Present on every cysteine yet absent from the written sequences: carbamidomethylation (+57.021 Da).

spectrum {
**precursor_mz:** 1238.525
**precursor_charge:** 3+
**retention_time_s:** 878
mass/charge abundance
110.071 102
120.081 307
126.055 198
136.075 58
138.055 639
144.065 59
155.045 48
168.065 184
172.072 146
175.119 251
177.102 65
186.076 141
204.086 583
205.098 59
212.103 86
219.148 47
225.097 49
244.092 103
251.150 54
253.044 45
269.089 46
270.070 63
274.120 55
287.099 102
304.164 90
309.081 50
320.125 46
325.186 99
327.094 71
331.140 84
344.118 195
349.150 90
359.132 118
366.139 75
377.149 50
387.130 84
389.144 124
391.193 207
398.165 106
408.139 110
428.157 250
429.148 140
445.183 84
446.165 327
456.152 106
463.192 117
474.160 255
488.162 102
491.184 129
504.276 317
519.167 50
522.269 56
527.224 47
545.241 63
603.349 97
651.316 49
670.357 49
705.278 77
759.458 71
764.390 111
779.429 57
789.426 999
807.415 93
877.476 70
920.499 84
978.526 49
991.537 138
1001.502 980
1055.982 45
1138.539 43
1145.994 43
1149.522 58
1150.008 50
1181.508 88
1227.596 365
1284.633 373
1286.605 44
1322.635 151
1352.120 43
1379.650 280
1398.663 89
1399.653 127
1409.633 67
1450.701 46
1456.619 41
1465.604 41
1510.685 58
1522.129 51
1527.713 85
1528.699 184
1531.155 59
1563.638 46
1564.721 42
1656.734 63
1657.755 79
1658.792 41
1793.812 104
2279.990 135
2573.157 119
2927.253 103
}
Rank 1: NGDGFVDQDEYIADM(ox)FSHEENGPEPDWVLSER
Confidence: very strong
Other contenders: n/a
PTMs: oxidation on M15; Molecular formula: C160H225N41O60S; Theoretical neutral mass: 3712.5536 Da; Explained intensity: 50%; Bond coverage: 18 of 31; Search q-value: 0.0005; Neutral mass: 3712.553 Da
Identified fragments: 110.071: immonium H; 120.081: immonium F; 136.075: immonium Y; 155.045: b2-NH3; 172.072: b2; 175.119: y1; 177.102: GF-CO internal; 205.098: GF internal; 225.097: SH internal; 244.092: DQ internal; 269.089: b3-H2O; 270.070: b3-NH3; 287.099: b3; 304.164: y2; 320.125: DGF internal; 327.094: b4-NH3; 344.118: b4; 391.193: y3; 398.165: ENGP internal; 408.139: DEY internal; 463.192: a5; 474.160: b5-NH3; 488.162: DQDE internal; 491.184: b5; 504.276: y4; 603.349: y5; 705.278: b7; 789.426: y6; 1001.502: y8; 1181.508: y30 3+; 1227.596: y10; 1284.633: y11; 1398.663: y12; 1510.685: y13-NH3; 1527.713: y13; 1656.734: y14; 1793.812: y15; 2573.157: y22-CH4SO

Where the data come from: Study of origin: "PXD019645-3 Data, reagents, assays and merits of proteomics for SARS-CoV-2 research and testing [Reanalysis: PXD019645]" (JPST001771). Conditions of this sample: material: cells. Proteins were subjected to digestion with trypsin. The mass spectrometer used for acquisition was Orbitrap Fusion Lumos.